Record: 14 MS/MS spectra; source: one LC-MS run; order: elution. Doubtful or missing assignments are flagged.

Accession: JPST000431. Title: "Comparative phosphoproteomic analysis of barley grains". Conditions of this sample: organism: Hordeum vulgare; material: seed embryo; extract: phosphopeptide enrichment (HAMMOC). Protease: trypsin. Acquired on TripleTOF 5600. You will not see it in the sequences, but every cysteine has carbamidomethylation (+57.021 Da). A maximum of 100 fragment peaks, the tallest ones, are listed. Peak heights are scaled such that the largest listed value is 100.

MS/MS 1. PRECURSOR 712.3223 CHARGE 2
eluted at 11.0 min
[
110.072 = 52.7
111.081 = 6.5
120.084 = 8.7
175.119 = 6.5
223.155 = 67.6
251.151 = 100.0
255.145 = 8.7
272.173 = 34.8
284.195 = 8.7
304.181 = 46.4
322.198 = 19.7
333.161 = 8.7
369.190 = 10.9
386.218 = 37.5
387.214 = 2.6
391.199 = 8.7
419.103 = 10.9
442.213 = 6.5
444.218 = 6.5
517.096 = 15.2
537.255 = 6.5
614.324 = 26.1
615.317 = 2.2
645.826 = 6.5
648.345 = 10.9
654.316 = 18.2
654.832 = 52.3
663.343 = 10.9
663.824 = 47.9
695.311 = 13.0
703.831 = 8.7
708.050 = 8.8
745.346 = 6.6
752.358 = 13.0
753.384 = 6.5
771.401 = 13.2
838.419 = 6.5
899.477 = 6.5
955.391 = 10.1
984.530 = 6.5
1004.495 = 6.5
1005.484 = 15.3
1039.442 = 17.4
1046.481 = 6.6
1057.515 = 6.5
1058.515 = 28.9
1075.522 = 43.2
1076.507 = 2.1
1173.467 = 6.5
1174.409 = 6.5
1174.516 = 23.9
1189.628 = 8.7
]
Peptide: HLAS(ph)FSSLDNPR (moderate); HLASFS(ph)SLDNPR (very low); HLASFSS(ph)LDNPR (very low)
Annotation (best match):
mz,ion
251.151,b_2
223.155,a_2
110.072,imm(H)
304.181,b_3-H2O
1075.522,y_10-H3PO4
386.218,y_3
272.173,y_2
614.324,y_5
369.190,y_3-NH3
120.084,imm(F)
255.145,y_2-NH3
175.119,y_1

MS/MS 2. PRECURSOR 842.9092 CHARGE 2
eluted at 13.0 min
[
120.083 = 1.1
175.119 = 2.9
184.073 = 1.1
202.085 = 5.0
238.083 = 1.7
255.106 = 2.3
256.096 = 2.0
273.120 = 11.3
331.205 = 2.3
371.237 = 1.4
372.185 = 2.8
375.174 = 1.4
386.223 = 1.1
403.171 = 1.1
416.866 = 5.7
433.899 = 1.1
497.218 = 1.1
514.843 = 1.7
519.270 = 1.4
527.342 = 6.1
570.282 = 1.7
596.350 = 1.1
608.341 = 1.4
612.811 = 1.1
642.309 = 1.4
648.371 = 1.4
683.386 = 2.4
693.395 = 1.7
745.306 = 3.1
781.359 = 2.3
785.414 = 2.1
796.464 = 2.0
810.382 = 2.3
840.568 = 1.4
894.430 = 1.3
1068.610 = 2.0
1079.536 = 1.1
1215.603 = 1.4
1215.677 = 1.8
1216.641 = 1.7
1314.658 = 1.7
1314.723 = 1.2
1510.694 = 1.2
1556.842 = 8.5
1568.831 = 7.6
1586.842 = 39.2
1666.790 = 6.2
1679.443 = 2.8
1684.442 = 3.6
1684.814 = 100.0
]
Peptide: NSAVFSNALSS(ph)PVRR (moderate); NSAVFSNALS(ph)SPVRR (very low)
Annotation (best match):
mz,ion
1684.814,prec
273.120,b_3
527.342,y_4
202.085,b_2
175.119,y_1
372.185,b_4
683.386,y_6-H3PO4
255.106,b_3-H2O
781.359,y_6
256.096,b_3-NH3
796.464,y_7-H3PO4
1068.610,y_10-H3PO4
1215.677,y_11-H3PO4
693.395,y_13-H3PO4++
608.341,y_11-H3PO4++
1314.723,y_12-H3PO4
1510.694,b_14
120.083,imm(F)
184.073,b_2-H2O
1079.536,y_9

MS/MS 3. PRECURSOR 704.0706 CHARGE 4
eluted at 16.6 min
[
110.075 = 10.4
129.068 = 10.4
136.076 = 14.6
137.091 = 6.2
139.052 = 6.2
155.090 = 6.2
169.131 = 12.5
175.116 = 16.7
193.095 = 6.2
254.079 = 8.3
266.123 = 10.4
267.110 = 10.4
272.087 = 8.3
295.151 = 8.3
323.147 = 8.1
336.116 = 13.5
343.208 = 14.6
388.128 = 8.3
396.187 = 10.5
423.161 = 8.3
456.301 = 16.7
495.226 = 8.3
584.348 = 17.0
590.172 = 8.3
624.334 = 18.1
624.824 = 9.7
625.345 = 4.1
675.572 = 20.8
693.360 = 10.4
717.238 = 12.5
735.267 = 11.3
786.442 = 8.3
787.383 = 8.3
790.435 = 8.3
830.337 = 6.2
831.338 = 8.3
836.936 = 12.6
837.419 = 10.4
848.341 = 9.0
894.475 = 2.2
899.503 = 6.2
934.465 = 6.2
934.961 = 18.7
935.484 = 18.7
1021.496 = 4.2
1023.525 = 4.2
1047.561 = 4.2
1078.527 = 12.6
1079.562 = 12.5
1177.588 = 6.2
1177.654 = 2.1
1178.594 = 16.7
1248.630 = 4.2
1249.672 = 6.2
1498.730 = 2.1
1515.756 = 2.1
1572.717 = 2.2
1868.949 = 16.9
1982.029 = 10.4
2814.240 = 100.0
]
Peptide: AGSS(ph)DDGYLPVTGAGHAVGEGGGHQLPAR (low); AGS(ph)SDDGYLPVTGAGHAVGEGGGHQLPAR (low)
Annotation (best match):
mz,ion
584.348,y_5
175.116,y_1
456.301,y_4
136.076,imm(Y)
343.208,y_3
336.116,int(DGY)
1078.527,y_11
735.267,b_8-H3PO4
129.068,b_2
266.123,int(AGH)
693.360,y_14++
624.824,y_13++
848.341,b_9-H3PO4
934.465,y_20++
1177.588,y_12
1021.496,y_10
1248.630,y_13

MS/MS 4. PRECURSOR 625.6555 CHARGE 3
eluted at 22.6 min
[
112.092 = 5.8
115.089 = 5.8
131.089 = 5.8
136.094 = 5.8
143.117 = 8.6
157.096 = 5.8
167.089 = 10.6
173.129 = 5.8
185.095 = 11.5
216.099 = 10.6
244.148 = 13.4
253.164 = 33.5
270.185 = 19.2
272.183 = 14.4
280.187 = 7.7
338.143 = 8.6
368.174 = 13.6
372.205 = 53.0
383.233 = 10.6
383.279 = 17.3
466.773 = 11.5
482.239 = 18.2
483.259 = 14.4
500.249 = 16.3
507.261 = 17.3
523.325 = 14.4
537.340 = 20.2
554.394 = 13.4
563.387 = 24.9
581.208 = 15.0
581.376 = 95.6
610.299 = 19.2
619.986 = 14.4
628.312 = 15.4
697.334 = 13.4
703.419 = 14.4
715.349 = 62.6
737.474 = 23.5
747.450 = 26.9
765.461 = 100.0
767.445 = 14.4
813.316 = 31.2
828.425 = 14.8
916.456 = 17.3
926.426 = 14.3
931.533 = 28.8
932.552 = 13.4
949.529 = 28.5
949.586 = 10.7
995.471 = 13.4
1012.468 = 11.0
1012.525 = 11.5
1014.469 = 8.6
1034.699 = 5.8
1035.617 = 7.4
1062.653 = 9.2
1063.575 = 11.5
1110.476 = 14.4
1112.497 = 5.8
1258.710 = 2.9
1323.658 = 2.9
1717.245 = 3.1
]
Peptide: LRLPTPSPSLSQQQS(ph)R (very high)
Annotation:
mz,ion
765.461,b_7
581.376,b_5
715.349,y_6-H3PO4
372.205,y_3-H3PO4
253.164,b_2-NH3
813.316,y_6
931.533,b_9-H2O
949.529,b_9
747.450,b_7-H2O
383.279,b_3
500.249,y_4-H3PO4
628.312,y_5-H3PO4
581.208,y_4-NH3
828.425,y_7-H3PO4
619.986,prec-NH3+++
1110.476,y_9
926.426,y_7
1012.525,y_9-H3PO4
216.099,int(SQ)
383.233,b_7++

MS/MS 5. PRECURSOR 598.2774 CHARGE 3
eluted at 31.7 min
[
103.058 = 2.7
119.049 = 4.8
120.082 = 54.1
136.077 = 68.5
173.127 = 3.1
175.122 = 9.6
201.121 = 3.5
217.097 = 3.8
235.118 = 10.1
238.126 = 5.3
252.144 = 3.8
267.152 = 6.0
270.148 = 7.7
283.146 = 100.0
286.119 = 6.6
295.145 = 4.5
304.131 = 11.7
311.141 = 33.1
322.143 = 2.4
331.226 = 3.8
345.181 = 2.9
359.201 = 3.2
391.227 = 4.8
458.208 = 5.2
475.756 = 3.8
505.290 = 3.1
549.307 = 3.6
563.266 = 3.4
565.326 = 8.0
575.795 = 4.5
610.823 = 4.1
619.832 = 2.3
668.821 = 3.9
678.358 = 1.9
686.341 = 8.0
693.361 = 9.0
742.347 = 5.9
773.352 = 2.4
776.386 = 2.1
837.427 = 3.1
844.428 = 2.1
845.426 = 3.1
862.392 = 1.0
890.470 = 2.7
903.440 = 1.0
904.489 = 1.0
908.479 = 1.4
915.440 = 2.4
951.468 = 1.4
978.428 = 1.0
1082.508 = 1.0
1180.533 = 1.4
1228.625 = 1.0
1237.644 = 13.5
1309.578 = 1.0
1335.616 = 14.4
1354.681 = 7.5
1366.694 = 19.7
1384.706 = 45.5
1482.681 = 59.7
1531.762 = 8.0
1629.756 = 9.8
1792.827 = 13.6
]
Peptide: YFFSSLAASSS(ph)PHRR (low); YFFS(ph)SLAASSSPHRR (very low); YFFSS(ph)LAASSSPHRR (very low); YFFSSLAASS(ph)SPHRR (very low)
Annotation (best match):
mz,ion
283.146,a_2
136.077,imm(Y)
1482.681,y_13
120.082,imm(F)
1384.706,y_13-H3PO4
311.141,b_2
1335.616,y_12
1792.827,prec
1237.644,y_12-H3PO4
235.118,int(PH)
1629.756,y_14
175.122,y_1
565.326,y_4
1531.762,y_14-H3PO4
267.152,int(FF-CO)
458.208,b_3
295.145,int(FF)
331.226,y_2
475.756,y_9-H3PO4++

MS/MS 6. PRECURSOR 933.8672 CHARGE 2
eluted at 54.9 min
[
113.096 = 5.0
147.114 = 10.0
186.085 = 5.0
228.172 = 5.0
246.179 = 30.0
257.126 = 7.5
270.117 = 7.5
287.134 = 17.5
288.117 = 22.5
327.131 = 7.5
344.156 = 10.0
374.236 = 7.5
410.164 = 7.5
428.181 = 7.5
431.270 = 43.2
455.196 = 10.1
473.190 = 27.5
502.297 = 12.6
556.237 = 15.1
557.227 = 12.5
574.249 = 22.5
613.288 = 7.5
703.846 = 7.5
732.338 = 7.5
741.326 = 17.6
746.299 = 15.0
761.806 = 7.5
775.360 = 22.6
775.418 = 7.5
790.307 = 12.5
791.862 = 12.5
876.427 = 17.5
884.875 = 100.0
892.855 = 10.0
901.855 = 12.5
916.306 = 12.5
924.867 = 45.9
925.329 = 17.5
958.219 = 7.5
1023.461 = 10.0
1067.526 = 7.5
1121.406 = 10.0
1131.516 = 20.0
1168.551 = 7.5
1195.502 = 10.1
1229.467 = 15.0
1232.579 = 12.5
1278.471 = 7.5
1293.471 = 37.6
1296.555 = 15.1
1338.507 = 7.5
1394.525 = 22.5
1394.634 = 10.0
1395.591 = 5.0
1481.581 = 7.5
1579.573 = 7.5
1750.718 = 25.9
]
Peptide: DATGQTGDM(ox)TGS(ph)M(ox)AGQVK (low); DATGQTGDM(ox)T(ph)GSM(ox)AGQVK (low)
Annotation (best match):
mz,ion
884.875,prec-H3PO4++
924.867,prec-H2O++
431.270,y_4
1293.471,y_12
246.179,y_2
473.190,b_5
288.117,b_3
574.249,b_6
1394.525,y_13
741.326,y_15-H3PO4++
287.134,int(TGQ)
876.427,y_9-H3PO4
1296.555,y_13-H3PO4
556.237,b_6-H2O
746.299,b_8
502.297,y_5
557.227,b_6-NH3
790.307,y_15++
1195.502,y_12-H3PO4
455.196,b_5-H2O
147.114,y_1
344.156,int(GQTG)
1023.461,y_10-H3PO4
327.131,b_4-H2O
374.236,y_3
761.806,y_14++
1338.507,b_14-H3PO4
228.172,y_2-H2O

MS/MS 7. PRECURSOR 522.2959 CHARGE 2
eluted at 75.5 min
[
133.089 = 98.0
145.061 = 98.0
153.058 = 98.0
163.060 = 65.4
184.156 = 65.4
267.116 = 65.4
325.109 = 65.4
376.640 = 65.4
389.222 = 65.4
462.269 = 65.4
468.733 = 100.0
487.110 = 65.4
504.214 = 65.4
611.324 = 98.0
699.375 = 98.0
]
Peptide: GSAGPVISTVR (low)
Annotation:
mz,ion
145.061,b_2
462.269,y_4

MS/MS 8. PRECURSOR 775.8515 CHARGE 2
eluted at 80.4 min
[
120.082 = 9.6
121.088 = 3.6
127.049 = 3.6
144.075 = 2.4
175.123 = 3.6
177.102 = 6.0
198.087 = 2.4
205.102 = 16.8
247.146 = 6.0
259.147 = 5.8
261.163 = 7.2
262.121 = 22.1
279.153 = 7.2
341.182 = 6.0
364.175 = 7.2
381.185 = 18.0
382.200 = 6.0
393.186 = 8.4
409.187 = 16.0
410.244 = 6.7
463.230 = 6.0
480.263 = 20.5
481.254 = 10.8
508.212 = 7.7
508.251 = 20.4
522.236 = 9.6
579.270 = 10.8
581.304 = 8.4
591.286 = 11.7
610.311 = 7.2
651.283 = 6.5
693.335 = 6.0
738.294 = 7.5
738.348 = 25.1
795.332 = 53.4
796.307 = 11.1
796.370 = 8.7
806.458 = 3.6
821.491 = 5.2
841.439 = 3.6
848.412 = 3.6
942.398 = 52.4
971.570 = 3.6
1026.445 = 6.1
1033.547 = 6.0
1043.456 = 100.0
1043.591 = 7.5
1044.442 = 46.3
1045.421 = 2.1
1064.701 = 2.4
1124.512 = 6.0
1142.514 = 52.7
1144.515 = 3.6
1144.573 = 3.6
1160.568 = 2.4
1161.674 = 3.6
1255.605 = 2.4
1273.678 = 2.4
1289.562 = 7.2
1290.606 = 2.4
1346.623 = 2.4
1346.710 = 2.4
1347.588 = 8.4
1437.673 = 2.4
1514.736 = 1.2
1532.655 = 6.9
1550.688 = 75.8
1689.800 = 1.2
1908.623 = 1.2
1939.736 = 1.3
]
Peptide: GFGFVTFGSEESMR (very high)
Annotation:
mz,ion
1043.456,y_9
1550.688,prec
795.332,y_7
1142.514,y_10
942.398,y_8
738.348,b_7-H2O
262.121,b_3
480.263,a_5
508.251,b_5
409.187,b_4
591.286,b_6-H2O
120.082,imm(F)
522.236,y_4
393.186,y_3
738.294,y_6
1289.562,y_11
651.283,y_5
177.102,a_2
247.146,int(FV)
1124.512,y_10-H2O
1346.623,y_12

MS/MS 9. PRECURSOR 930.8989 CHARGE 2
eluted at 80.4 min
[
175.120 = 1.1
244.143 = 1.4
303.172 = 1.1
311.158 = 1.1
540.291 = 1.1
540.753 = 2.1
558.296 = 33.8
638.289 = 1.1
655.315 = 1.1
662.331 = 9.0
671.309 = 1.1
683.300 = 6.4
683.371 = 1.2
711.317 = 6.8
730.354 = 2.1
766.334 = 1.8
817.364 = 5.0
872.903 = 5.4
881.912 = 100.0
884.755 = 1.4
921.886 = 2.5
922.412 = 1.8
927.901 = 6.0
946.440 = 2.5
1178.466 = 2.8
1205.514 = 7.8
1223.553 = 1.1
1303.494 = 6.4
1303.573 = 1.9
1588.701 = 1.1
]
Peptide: (pyro)-QVNDSRPPS(ph)SGDGPTQR (moderate); (pyro)-QVNDSRPPSS(ph)GDGPTQR (very low)
Annotation (best match):
mz,ion
881.912,prec-H3PO4++
558.296,y_5
662.331,y_13-H3PO4++
1205.514,b_12-H3PO4
711.317,y_13++
683.300,b_6
1303.494,b_12
817.364,y_8
1178.466,y_11
946.440,b_9-H3PO4
921.886,prec-H2O++
540.753,y_11-H3PO4++
730.354,y_7
175.120,y_1
303.172,y_2
540.291,y_5-H2O
655.315,y_6-H2O
1588.701,b_16-H3PO4

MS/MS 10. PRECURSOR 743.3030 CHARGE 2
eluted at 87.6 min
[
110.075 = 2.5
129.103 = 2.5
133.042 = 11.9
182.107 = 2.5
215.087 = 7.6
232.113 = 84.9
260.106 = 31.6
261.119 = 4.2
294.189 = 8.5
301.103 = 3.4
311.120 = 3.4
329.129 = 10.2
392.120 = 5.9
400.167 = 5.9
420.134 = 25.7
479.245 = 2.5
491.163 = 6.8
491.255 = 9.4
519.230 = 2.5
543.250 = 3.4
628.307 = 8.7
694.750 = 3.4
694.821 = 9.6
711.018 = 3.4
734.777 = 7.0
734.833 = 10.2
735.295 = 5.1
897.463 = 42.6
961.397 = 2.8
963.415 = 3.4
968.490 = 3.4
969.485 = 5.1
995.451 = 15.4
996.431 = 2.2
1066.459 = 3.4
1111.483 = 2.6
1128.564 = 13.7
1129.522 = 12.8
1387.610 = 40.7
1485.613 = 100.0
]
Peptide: CVCAPATHAGS(ph)FK (high); CVCAPAT(ph)HAGSFK (very low)
Annotation (best match):
mz,ion
232.113,a_2
897.463,y_9-H3PO4
260.106,b_2
420.134,b_3
995.451,y_9
133.042,a_1
329.129,int(CAP)
491.255,y_5-H3PO4
734.777,prec-NH3++
400.167,int(CAPA)
968.490,y_10-H3PO4
1066.459,y_10
129.103,y_1-H2O

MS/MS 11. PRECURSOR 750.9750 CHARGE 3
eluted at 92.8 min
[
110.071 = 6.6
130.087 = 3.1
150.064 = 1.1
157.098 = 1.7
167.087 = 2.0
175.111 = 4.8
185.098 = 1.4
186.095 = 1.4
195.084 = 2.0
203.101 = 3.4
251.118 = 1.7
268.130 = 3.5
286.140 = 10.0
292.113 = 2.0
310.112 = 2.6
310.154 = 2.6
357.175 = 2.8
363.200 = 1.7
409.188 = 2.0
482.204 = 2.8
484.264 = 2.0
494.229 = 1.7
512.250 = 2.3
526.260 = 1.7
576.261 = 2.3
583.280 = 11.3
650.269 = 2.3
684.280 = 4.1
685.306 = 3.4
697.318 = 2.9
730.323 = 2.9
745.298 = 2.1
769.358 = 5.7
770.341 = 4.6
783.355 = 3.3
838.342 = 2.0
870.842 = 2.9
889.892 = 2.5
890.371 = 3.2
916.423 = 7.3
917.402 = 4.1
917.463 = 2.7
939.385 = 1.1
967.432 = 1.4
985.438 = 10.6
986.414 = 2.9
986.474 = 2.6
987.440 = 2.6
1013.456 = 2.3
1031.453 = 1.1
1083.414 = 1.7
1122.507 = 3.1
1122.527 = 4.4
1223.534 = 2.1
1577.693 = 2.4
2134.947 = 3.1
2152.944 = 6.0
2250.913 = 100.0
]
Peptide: TTTAHGDVM(ox)THS(ph)FGEGYSTR (very high)
Annotation:
mz,ion
2250.913,prec
583.280,y_5
985.438,y_9-H3PO4
286.140,b_3-H2O
916.423,y_8
110.071,imm(H)
769.358,y_7
175.111,a_2
203.101,b_2
783.355,b_8
1122.507,y_10-H3PO4
357.175,b_4-H2O
310.154,int(TAH)
889.892,y_16-H3PO4++
512.250,b_5
1013.456,b_10-H2O
745.298,prec-NH3+++
1223.534,y_11-H3PO4
363.200,y_3
494.229,b_5-H2O
526.260,y_4
1083.414,y_9
939.385,b_18-H3PO4++
1031.453,b_10

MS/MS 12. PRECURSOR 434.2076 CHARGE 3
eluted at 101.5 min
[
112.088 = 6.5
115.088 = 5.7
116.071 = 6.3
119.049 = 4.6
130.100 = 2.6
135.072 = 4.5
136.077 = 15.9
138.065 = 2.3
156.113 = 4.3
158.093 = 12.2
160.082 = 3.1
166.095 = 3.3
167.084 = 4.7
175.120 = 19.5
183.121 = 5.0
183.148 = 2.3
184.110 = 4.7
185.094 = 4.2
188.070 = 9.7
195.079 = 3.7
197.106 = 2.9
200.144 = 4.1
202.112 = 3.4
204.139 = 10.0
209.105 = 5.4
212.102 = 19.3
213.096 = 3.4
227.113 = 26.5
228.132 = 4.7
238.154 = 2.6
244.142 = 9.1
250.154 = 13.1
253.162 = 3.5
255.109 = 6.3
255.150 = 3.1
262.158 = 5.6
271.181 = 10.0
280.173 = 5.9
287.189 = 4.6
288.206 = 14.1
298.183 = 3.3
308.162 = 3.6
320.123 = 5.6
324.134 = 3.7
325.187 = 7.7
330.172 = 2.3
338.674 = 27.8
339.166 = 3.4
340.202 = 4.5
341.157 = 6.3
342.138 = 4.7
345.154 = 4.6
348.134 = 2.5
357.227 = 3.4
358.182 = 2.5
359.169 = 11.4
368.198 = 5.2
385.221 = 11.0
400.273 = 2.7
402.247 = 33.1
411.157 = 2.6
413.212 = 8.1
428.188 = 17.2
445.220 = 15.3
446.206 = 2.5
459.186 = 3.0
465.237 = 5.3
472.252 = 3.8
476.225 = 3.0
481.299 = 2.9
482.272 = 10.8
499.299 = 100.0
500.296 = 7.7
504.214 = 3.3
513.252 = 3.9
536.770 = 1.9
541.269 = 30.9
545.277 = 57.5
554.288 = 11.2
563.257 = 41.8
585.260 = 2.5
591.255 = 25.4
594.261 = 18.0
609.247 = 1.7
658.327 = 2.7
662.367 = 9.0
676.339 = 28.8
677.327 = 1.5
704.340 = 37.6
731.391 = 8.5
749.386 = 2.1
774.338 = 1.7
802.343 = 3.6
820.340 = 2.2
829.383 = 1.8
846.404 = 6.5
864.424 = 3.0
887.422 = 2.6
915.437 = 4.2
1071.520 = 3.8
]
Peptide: ISRDS(ph)YPNLR (very high)
Annotation:
mz,ion
499.299,y_4
545.277,y_9-H3PO4++
704.340,b_6-H3PO4
402.247,y_3
541.269,b_5-H3PO4
175.120,y_1
212.102,int(PN)
594.261,y_9++
136.077,imm(Y)
288.206,y_2
250.154,y_4++
158.093,y_1-NH3
359.169,int(SRD)
385.221,y_3-NH3
482.272,y_4-NH3
271.181,y_2-NH3
244.142,int(SR)
662.367,y_5
731.391,y_6-H3PO4
325.187,int(PNL)
112.088,imm(R-NH3)
846.404,y_7-H3PO4
341.157,int(SRD-H2O)
320.123,b_5++
184.110,int(PN-CO)
340.202,b_3-NH3
915.437,b_8-H3PO4
472.252,b_4
357.227,b_3
585.260,y_9-H2O++

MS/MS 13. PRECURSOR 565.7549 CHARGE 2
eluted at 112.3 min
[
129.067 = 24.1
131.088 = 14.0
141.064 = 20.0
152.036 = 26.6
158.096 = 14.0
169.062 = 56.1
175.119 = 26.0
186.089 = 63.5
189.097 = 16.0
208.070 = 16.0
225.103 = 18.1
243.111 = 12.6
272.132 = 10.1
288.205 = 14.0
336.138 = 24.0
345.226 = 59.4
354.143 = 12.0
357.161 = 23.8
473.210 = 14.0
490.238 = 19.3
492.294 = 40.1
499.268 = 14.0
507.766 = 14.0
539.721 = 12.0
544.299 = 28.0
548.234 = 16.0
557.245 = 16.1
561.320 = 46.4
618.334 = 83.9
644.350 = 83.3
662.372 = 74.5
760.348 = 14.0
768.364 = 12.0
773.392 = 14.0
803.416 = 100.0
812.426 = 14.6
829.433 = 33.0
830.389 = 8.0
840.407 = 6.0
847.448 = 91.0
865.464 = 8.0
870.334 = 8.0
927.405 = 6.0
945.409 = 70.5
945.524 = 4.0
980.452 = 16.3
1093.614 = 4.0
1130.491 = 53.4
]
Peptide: GQGQTS(ph)FGLR (high)
Annotation:
mz,ion
847.448,y_8-H3PO4
662.372,y_6-H3PO4
945.409,y_8
186.089,b_2
345.226,y_3
169.062,b_2-NH3
561.320,y_5-H3PO4
492.294,y_4
175.119,y_1
557.245,prec-NH3++
288.205,y_2
473.210,y_8++
760.348,y_6
243.111,b_3
354.143,b_4-NH3
927.405,y_8-H2O

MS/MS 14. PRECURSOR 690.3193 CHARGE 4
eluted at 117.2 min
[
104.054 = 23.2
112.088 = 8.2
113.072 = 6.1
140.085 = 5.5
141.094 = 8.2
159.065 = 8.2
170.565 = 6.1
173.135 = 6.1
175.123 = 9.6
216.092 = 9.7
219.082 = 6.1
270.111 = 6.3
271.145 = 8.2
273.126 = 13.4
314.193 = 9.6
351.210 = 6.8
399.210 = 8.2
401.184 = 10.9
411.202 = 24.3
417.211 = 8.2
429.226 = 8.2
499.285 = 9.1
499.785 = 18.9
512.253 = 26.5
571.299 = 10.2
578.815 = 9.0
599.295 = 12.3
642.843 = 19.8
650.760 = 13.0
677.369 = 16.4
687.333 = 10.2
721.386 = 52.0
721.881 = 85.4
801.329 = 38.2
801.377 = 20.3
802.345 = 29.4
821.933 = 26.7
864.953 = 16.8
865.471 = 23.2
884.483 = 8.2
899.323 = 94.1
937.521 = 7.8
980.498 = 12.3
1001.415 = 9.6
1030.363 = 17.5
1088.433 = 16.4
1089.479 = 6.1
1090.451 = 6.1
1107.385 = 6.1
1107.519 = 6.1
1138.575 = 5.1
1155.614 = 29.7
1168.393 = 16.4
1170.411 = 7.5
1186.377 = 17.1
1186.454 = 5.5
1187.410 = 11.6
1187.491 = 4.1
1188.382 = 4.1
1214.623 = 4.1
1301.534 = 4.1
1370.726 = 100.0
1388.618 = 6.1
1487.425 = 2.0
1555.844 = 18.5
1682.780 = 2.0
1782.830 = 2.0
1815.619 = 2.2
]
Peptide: RNASTS(ph)SDMSSLASQGTPSNSAPLRR (low); RNAST(ph)SSDMSSLASQGTPSNSAPLRR (very low); RNASTSS(ph)DMSSLASQGTPSNSAPLRR (very low); RNAS(ph)TSSDMSSLASQGTPSNSAPLRR (very low)
Annotation (best match):
mz,ion
1370.726,y_13
899.323,b_8
721.386,y_14++
1155.614,y_11
512.253,b_5-H2O
411.202,b_4-H2O
104.054,imm(M)
1030.363,b_9
864.953,y_17++
650.760,b_12-NH3++
599.295,b_6-H3PO4
1187.410,b_11-NH3
401.184,b_8-H3PO4++
314.193,a_3
499.285,y_9++
112.088,imm(R-NH3)
429.226,b_4
219.082,int(MS)
1138.575,y_11-NH3